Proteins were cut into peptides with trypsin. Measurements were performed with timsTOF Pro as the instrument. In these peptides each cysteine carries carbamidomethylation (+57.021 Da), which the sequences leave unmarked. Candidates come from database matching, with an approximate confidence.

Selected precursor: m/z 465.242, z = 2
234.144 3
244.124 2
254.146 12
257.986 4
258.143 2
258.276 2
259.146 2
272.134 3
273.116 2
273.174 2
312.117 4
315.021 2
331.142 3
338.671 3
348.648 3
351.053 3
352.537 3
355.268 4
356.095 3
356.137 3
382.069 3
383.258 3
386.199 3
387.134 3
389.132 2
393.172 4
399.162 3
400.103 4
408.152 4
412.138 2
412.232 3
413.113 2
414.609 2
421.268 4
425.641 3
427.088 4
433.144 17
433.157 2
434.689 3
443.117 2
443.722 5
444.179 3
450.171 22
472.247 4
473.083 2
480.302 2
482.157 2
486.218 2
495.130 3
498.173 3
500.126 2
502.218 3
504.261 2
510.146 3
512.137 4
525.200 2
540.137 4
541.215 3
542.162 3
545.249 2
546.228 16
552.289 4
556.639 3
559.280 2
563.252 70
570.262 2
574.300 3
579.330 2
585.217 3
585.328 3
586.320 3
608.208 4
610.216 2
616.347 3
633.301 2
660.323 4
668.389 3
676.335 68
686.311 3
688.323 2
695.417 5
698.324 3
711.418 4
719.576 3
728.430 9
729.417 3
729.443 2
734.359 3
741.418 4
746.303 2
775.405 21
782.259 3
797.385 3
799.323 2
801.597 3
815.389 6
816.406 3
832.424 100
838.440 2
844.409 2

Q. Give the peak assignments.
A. 832.424 is y7; 563.252 is y4; 676.335 is y5; 450.171 is y3; 775.405 is y6; 433.144 is y3-NH3; 546.228 is y4-NH3; 254.146 is b3; 815.389 is y7-NH3; 383.258 is internal GVLL; 338.671 is y5(2+); 272.134 is y2-H2O; 273.116 is y2-NH3

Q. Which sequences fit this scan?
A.
* PGVLLCDR	secure

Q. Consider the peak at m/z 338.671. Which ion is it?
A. m/z 338.671 = y5(2+); the last 5 residues (LLCDR), charge 2+.